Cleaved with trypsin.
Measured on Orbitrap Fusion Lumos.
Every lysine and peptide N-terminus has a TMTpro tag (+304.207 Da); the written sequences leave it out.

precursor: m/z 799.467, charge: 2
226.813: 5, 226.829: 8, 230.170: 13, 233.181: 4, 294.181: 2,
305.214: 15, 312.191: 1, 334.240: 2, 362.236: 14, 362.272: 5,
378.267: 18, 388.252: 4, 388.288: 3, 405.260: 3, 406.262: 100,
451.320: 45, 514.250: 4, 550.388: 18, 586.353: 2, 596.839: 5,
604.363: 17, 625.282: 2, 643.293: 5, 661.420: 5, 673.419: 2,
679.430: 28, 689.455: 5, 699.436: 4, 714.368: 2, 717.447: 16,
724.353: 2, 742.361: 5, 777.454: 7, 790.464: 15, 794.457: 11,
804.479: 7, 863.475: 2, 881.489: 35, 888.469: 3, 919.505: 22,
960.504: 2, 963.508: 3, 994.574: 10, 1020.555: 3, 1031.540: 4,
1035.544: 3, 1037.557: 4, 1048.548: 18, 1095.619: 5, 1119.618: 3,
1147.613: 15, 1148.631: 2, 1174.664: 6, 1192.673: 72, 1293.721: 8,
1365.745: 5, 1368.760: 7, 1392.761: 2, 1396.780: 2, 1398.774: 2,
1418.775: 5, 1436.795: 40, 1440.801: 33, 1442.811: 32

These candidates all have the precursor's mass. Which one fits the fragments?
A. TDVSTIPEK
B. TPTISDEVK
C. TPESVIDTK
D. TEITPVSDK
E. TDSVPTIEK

It's B: TPTISDEVK.

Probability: 0.99
Fragment assignments: b1 = 406.262 | y8 = 1192.673 | y1 = 451.320 | y5 = 881.489 | y3 = 679.430 | b6 = 919.505 | a1 = 378.267 | y2 = 550.388 | b7 = 1048.548 | b3 = 604.363 | b4 = 717.447 | tag ion = 305.214 | b8 = 1147.613 | p-H2O^2+ = 790.464 | y4 = 794.457 | y6 = 994.574 | b5 = 804.479 | y8-H2O = 1174.664 | a4 = 689.455 | y8^2+ = 596.839 | internal-PTISDE = 643.293 | y7 = 1095.619 | y3-H2O = 661.420 | internal-PTISD = 514.250 | b4-H2O = 699.436 | a8 = 1119.618 | a7 = 1020.555 | y5-H2O = 863.475 | b3-H2O = 586.353 | internal-PTI-H2O = 294.181 | internal-PTI = 312.191